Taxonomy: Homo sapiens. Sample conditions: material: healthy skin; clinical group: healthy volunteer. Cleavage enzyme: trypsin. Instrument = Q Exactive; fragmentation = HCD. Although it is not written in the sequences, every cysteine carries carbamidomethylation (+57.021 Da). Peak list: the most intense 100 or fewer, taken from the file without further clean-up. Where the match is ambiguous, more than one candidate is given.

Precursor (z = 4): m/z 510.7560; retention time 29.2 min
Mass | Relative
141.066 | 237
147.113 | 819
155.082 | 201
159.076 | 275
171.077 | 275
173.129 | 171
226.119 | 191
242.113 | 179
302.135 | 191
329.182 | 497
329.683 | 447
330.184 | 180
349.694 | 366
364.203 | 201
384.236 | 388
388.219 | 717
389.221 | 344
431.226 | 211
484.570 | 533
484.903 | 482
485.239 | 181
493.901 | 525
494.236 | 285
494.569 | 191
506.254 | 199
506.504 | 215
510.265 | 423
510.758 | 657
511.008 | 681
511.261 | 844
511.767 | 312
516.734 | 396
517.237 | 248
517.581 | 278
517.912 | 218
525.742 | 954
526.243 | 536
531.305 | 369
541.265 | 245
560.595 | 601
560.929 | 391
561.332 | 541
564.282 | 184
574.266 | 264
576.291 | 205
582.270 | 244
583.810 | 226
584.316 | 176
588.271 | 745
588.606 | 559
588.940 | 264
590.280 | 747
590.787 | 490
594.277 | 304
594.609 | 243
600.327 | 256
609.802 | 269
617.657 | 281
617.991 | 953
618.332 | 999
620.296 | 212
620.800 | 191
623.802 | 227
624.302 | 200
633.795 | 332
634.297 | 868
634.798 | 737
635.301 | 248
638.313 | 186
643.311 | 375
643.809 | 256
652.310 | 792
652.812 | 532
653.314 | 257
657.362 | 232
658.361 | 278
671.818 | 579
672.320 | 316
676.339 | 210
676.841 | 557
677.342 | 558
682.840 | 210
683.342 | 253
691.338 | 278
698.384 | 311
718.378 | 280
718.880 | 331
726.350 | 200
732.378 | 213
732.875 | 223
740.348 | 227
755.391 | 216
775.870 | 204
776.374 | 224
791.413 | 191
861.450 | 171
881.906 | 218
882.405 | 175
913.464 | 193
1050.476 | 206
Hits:
1. RLNFSHGTHEYHAETIK	very strong, 99%
PTMs: none | Formula: C90H134N28O27 | Mass error: -1.2 ppm | Share of listed intensity explained: 38% | Cleavages seen: 11 of 16 | Organism: Homo sapiens | Observed mass: 2038.995 Da | Residues the ladder does not order: R1-N3, S5-H6, G7-T8, H9-E10
Marked peaks: 147.113 y1, 561.332 y5, 698.384 y6, 349.694 y6++, 861.450 y7, 431.226 y7++, 564.282 y9++, 643.311 y11++, 384.236 b3, 531.305 b4, 755.391 b6, 913.464 b8, 590.280 b10++, 671.818 b11++, 740.348 b12++, 493.901 b12+++, 775.870 b13++, 517.581 b13+++, 560.595 b14+++, 594.277 b15+++, 600.327 b5-H2O, 881.906 b15-H2O++, 506.254 precursor-H2O++++, 506.504 precursor-NH3++++, 510.758 precursor++++, 302.135 int AET, 494.236 b12+++ iso1, 494.569 b12+++ iso2, 511.008 precursor++++ iso1, 511.261 precursor++++ iso2, 517.912 b13+++ iso1, 560.929 b14+++ iso1, 590.787 b10++ iso1, 594.609 b15+++ iso1, 643.809 y11++ iso1, 672.320 b11++ iso1, 776.374 b13++ iso1, 882.405 b15-H2O++ iso1